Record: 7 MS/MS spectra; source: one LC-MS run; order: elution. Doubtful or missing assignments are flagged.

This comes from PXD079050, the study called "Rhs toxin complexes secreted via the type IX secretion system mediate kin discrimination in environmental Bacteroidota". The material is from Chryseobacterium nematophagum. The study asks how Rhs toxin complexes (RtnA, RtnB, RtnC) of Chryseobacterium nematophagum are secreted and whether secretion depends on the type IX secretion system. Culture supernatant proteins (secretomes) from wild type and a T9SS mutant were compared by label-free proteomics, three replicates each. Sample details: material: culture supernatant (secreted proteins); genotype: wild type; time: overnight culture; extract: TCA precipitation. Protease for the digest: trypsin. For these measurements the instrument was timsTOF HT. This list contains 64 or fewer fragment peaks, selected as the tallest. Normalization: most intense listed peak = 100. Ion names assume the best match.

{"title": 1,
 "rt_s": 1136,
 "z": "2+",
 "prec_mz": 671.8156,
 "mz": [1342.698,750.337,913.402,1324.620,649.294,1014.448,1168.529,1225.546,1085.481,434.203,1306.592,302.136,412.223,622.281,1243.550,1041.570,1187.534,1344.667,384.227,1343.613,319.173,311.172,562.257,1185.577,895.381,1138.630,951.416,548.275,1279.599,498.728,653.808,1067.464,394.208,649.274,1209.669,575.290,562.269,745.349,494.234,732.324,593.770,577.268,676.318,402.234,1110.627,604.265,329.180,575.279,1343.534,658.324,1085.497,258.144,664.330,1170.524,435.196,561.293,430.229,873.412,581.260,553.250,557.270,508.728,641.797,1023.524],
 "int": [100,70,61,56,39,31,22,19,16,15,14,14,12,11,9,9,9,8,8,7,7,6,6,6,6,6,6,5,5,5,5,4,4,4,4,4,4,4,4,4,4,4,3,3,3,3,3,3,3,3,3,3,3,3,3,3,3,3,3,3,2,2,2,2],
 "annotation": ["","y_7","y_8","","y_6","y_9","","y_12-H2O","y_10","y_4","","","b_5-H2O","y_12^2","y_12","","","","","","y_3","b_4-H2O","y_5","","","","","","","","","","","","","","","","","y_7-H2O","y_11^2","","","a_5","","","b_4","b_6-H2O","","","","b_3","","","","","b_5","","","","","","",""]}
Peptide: VGTATYTSQN(deam)GSR - 0.98
Intensity explained: 46%

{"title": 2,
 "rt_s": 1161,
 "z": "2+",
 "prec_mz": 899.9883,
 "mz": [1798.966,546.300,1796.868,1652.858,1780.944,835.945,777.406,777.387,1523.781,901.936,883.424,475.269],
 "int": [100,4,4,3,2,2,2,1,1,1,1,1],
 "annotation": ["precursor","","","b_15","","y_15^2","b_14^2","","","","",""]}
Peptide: KKQTGTISQ(deam)QLHSDVK - 0.15; KKQ(deam)TGTISQQLHSDVK - 0.15; KKQTGTISQQ(deam)LHSDVK - 0.15

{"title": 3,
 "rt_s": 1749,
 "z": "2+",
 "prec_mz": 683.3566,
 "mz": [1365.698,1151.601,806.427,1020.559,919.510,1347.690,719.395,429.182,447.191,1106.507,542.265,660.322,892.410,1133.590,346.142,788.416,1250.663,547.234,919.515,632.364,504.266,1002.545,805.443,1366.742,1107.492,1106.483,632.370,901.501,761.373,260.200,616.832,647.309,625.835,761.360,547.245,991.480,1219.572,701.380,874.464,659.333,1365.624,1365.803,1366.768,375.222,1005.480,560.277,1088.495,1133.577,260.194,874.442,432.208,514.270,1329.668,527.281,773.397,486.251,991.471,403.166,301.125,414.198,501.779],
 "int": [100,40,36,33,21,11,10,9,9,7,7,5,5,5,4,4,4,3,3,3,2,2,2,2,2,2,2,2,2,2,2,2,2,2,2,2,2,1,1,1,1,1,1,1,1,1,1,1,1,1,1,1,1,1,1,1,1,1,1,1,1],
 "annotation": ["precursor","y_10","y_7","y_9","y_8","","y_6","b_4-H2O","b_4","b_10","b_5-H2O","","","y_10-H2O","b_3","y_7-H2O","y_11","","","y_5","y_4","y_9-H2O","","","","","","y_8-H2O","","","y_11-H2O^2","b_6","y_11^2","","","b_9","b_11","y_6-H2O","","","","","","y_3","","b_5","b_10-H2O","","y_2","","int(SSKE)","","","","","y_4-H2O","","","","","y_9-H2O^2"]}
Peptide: DVMTISSKEN(deam)LK - 0.99
Intensity explained: 83%

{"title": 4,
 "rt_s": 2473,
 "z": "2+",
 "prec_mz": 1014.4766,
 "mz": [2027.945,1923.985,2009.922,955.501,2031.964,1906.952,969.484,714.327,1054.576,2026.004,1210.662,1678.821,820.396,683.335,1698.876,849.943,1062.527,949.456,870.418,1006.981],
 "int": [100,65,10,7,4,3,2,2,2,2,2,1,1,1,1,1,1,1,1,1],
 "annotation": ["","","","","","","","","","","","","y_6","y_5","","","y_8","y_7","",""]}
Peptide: QFMTSEQLLEHWQGHR with an M+1 precursor - 0.35; QFMTSEQ(deam)LLEHWQGHR - 0.30; Q(deam)FMTSEQLLEHWQGHR - 0.20

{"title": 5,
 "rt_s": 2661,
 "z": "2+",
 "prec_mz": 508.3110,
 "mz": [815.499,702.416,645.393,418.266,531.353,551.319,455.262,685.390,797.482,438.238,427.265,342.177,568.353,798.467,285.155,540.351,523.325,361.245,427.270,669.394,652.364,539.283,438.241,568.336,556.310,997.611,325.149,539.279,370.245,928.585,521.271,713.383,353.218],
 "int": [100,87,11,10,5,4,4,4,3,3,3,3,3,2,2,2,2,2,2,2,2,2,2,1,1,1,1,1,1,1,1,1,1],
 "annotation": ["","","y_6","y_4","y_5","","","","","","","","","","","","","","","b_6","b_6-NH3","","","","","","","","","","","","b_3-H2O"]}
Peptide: EKINLAVTK - 0.85
Intensity explained: 11%

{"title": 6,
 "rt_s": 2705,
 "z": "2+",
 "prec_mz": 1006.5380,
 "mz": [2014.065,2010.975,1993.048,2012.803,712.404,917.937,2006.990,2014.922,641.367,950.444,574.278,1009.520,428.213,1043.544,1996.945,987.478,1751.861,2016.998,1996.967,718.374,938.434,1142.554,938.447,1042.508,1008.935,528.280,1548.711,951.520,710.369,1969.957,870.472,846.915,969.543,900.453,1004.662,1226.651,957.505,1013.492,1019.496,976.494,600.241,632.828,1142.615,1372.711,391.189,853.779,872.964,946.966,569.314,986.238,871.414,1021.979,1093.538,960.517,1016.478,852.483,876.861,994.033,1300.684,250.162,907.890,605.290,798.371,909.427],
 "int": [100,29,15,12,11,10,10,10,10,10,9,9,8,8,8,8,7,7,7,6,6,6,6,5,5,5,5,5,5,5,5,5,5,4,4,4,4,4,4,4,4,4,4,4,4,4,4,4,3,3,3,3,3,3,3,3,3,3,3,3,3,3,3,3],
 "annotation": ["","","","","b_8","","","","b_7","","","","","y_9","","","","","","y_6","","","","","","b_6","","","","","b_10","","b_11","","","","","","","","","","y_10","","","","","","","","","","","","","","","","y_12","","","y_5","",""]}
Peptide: GKGDVAIAGTVPLDIVN(deam)ESR - 0.85
Intensity explained: 13%

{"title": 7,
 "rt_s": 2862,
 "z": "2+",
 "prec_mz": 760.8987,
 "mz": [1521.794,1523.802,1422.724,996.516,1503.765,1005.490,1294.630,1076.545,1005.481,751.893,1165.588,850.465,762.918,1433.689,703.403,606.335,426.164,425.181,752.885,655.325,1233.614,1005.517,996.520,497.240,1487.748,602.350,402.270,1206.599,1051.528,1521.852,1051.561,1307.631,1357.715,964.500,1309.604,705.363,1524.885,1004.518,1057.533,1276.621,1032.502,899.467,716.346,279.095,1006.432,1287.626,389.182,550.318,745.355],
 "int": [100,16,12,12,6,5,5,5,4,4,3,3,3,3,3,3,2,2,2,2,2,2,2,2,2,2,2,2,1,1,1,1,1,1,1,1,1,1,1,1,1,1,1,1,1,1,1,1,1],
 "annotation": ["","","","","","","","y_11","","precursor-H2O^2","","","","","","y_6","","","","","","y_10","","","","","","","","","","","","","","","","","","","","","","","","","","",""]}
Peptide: LVTMAGN(deam)NLGFIGGR - 0.30; LVTMAGNN(deam)LGFIGGR - 0.25